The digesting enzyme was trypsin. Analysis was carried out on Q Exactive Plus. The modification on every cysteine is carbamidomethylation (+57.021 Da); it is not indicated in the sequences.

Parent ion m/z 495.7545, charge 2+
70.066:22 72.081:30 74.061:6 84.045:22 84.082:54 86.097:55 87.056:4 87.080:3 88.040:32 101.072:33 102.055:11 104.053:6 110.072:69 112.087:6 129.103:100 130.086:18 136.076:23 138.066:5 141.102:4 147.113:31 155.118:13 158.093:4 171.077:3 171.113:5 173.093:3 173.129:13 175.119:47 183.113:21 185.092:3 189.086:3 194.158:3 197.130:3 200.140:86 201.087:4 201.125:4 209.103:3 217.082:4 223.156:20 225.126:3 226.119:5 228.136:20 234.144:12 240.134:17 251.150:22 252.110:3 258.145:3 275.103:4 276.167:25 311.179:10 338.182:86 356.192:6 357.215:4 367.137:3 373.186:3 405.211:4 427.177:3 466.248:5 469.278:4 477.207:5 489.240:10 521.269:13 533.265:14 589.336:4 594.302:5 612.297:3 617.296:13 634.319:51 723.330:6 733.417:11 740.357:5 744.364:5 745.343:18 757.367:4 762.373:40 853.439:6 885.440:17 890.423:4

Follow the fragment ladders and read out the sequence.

For the precursor at m/z 495.7545 in charge state 2+, the neutral mass is 989.494 Da.

y series, read from the C-terminus, beginning at water plus a proton (19.018):
y1 147.113: +128.095 = K
y2 234.144: +87.031 = S
y? 612.297: +378.153 = an unresolved gap
y? 740.357: +128.060 = Q
y? 853.439: +113.082 = L/I
Subtract the last y ion from the whole peptide (MH+): 137.06 = H

b fragments, read from the N-terminus, starting with one proton (1.007):
b2 251.150: +250.143 = a gap that could be H + L/I
b? 594.302: +343.152 = an unresolved gap
b? 757.367: +163.065 = Y
What is left from the last b ion to MH+ less water: 215.12 = a gap that could be K + S

From b 594.302, y 612.297 and the neutral mass: 215.09 = a gap that could be N + T, or Q + S

That gives HLQ<gap 215.09>YSK; these steps do not settle the rest. L stands for leucine or isoleucine, which have the same mass.

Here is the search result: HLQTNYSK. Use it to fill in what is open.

TN weighs 215.091, for the gap of 215.09.
Its calculated mass is 989.493 Da, and the precursor gives 989.494.

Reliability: fairly high, 95%
Interpreted peaks:
- 147.113: y1 +K
- 234.144: y2 +S
- 612.297: y5 +TNY
- 740.357: y6 +Q
- 853.439: y7 +L
- 251.150: b2 +HL
- 594.302: b5 +QTN
- 757.367: b6 +Y
- 129.103: y1-H2O
- 130.086: y1-NH3
- 723.330: y6-NH3
- 223.156: a2
- 74.061: imm. T
- 84.045: imm. Q-NH3
- 84.082: imm. K-NH3
- 86.097: imm. L/I
- 87.056: imm. N
- 101.072: imm. Q
- 110.072: imm. H
- 136.076: imm. Y
Probable co-eluting peptide: NLQTQETR, charge 2, m/z 495.25; its peaks: y1 175.119, b2 228.136, y2 276.167, b3 356.192, y3 405.211, y4 533.265, y5 634.319, y6 762.373